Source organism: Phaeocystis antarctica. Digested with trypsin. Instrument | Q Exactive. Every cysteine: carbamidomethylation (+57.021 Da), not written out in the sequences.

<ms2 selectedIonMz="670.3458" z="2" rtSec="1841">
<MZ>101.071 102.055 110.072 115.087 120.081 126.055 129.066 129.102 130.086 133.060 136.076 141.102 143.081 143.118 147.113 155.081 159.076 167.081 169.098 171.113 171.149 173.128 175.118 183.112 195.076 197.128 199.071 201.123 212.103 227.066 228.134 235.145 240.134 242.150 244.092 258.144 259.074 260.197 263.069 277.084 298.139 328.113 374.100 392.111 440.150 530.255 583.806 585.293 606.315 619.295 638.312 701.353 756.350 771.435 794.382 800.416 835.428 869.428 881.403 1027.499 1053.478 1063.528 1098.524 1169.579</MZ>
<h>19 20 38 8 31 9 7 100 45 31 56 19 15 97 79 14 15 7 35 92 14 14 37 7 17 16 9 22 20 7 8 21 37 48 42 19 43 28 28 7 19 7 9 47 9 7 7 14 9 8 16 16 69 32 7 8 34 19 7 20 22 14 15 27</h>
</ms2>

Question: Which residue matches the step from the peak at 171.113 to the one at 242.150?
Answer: Gap: 71.037 | Match: alanine (A) | Residue mass: 71.037

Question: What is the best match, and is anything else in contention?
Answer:
- AVAASALHDDELK - 99%

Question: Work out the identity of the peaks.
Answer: 102.055 -> immonium E, 110.072 -> immonium H, 129.102 -> y1-H2O, 130.086 -> y1-NH3, 143.118 -> a2, 147.113 -> y1, 171.113 -> b2, 242.150 -> b3, 260.197 -> y2, 585.293 -> y11²⁺, 619.295 -> y5, 756.350 -> y6, 869.428 -> y7, 1027.499 -> y9, 1169.579 -> y11

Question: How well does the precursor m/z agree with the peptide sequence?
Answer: That is an error of -0.7 ppm, since the calculated m/z is 670.3462.

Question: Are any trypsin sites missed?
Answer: Zero missed sites.

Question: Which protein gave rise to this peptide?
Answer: Uncharacterized protein (PANT1444_LOCUS6534, A0A7S0EF01), residues 1000 to 1012.

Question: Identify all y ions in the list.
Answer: y1, y2, y5, y6, y7, y9 and y11.